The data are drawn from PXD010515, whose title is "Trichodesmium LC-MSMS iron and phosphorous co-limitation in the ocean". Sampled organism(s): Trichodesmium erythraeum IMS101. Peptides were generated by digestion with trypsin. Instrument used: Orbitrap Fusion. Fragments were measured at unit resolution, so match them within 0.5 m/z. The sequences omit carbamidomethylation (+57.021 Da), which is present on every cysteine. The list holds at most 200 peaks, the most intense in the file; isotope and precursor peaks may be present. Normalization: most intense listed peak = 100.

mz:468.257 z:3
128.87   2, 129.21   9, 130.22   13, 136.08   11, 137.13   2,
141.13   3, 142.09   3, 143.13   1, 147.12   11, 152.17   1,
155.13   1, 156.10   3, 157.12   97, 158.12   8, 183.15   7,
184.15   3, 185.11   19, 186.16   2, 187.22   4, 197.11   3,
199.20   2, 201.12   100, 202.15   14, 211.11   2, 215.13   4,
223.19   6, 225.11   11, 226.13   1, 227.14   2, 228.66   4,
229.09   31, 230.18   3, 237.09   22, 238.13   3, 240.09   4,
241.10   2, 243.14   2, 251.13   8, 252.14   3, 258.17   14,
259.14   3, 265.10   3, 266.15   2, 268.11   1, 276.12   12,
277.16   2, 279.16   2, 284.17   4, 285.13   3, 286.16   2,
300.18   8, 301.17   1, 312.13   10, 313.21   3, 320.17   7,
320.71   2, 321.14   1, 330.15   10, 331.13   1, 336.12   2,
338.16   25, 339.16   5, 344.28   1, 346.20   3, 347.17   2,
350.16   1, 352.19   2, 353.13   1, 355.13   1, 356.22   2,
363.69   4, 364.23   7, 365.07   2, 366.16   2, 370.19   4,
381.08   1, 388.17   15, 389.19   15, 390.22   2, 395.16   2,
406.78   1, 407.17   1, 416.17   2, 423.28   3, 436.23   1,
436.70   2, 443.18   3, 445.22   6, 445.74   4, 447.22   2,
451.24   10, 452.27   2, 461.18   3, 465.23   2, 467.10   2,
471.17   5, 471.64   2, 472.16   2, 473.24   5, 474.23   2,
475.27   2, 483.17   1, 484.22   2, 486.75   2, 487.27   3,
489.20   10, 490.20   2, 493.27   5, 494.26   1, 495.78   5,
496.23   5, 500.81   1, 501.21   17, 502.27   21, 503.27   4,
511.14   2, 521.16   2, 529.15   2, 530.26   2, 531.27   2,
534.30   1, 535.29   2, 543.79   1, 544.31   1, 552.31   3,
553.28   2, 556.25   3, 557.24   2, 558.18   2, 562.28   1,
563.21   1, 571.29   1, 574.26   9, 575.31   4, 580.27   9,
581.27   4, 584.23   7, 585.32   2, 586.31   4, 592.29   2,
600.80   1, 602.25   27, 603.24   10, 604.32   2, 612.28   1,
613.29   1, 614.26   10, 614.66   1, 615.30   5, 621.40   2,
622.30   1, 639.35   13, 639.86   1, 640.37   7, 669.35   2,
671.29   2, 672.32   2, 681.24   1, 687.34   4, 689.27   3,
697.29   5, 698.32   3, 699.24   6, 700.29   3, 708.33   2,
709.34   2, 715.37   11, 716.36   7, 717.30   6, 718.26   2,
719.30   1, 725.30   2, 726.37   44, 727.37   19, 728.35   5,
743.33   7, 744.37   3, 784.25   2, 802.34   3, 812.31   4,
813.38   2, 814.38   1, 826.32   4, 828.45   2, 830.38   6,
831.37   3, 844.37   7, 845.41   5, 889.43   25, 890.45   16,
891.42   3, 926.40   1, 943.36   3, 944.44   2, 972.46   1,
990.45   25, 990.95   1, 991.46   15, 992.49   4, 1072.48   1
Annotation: y1 +K at 147.12 | y2 +E at 276.12 | y3 +I at 389.19 | y4 +L at 502.27 | y5 +H at 639.35 | y6 +S at 726.37 | y6^2 at 363.69 | y7 +Y at 889.43 | y8 +T at 990.45 | y9^2 +L at 552.31 | b2 +AL at 185.11 | b3 +D at 300.18 | b8^2 at 451.24 | b6-18^2 at 330.15 | a2 at 157.12 | immonium Y at 136.08 | y3 13C at 390.22 | y4 13C at 503.27 | y6 13C at 727.37 | y7 13C at 890.45
Peptide call: ALDLTYSHLIEK, 99%
Calculated monoisotopic mass: 1401.7504 Da
Intensity explained: 31%
Bond coverage: 10 of 11
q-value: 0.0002
Protein: Uncharacterized protein (Tery_3104, Q10ZT7)
Residues: 28-39
Organism: Trichodesmium erythraeum
Neutral mass: 1401.749 Da
Residues the ladder does not order: A1-L2